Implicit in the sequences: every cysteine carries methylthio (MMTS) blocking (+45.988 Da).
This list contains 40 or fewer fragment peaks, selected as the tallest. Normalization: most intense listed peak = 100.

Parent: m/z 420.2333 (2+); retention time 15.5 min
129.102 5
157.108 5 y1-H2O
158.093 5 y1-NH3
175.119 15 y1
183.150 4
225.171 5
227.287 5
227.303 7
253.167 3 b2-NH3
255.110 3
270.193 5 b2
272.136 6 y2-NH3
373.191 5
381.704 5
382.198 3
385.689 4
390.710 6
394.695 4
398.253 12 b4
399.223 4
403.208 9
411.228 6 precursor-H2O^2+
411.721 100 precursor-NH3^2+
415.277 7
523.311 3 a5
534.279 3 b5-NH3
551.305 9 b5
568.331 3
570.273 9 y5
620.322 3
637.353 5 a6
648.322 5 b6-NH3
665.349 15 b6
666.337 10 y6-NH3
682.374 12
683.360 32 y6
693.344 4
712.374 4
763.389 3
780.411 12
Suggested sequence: RLAGH(+15.99)NR (prob. 90%)
Modified residues: oxidation on H5
Formula: C33H58N16O10
Mass error: -0.2 ppm
Share of listed intensity explained: 68%
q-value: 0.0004
Neutral mass: 838.452 Da

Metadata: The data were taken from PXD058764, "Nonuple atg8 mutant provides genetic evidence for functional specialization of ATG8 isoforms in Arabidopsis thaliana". Organism of origin: Arabidopsis thaliana. Sample conditions: strain: Col-0; material: seedlings, 7-day-old; extract: streptavidin pull-down of biotinylated proteins, on-bead trypsin digest. Proteins were cut into peptides with trypsin. MS instrument: Orbitrap Exploris 480 | fragmentation: HCD.